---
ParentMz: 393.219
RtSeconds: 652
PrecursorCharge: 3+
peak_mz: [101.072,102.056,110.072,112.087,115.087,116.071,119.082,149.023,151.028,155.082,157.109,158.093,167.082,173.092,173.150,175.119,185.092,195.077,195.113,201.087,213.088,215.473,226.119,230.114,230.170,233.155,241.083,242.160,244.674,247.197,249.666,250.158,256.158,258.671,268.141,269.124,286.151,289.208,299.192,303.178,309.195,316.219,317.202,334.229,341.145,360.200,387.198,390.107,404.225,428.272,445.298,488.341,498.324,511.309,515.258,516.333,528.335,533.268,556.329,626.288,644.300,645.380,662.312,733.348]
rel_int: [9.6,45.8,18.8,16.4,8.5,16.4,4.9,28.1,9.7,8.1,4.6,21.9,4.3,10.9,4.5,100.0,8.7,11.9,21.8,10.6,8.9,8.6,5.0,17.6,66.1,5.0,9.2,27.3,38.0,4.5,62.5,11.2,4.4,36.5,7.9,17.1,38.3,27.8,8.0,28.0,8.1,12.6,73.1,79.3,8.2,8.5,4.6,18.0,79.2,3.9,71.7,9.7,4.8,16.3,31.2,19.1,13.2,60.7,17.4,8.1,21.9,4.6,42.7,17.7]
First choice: SK[+229.1629]AEETQR, confident, 99%
Modified residues: a TMT 6/10/11-plex tag on K2
Calculated monoisotopic mass: 1176.6302 Da
Bond coverage: 6 of 7
Protein match: Myosin-7 (Myh7, Q91Z83)
Precursor neutral mass: 1176.635 Da
Stretches of unproven order: S1-K2
Labelled peaks: y1 175.119 | y3 404.225 | b2 445.298 | tag ion 230.170 | b3-H2O++ 249.666 | y4 533.268 | E immonium 102.056 | y5 662.312 | y2-NH3 286.151 | b3++ 258.671 | y4-H2O 515.258 | y2 303.178 | y5-H2O 644.300 | y1-NH3 158.093 | b3 516.333 | y6 733.348 | internal TQ 230.114 | R-NH3 immonium 112.087 | b3-NH3++ 250.158 | internal AE-CO 173.092 | internal AE 201.087 | a3 488.341 | Q immonium 101.072 | b3-H2O 498.324 | y1-H2O 157.109 | b4 645.380 | y3-NH3 387.198 | b2-NH3 428.272

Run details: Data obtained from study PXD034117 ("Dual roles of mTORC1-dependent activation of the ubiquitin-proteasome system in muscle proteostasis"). The sample was taken from Mus musculus. Experimental condition: material: skeletal muscle. Digestion protease: trypsin. The instrument in this experiment was Q Exactive HF.